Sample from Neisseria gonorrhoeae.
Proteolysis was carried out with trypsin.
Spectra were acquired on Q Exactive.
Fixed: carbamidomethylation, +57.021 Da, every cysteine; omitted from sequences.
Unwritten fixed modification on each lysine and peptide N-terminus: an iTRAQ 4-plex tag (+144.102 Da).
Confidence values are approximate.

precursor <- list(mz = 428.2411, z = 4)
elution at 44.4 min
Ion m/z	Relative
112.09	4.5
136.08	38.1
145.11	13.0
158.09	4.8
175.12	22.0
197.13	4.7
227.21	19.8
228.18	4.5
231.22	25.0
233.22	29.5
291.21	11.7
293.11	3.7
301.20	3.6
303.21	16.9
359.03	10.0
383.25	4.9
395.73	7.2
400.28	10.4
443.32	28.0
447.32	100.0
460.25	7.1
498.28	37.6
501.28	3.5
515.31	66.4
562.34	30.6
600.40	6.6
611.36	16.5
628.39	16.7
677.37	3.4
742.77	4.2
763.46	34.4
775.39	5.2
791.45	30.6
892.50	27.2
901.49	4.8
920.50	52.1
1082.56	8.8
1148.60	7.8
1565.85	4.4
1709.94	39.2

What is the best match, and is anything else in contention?
#1 VRDLYEIDDKR	0.99

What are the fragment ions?
112.09 -> imm(R-NH3), 136.08 -> imm(Y), 145.11 -> intact tag, 158.09 -> y(1)-NH3, 175.12 -> y(1), 293.11 -> YE internal, 383.25 -> b(2)-NH3, 395.73 -> y(5)²⁺, 400.28 -> b(2), 447.32 -> y(2), 460.25 -> y(6)²⁺, 498.28 -> b(3)-NH3, 515.31 -> b(3), 562.34 -> y(3), 600.40 -> a(4), 611.36 -> b(4)-NH3, 628.39 -> b(4), 677.37 -> y(4), 763.46 -> a(5), 791.45 -> b(5), 892.50 -> a(6), 901.49 -> y(6)-H2O, 920.50 -> b(6), 1082.56 -> y(7), 1148.60 -> b(8), 1709.94 -> precursor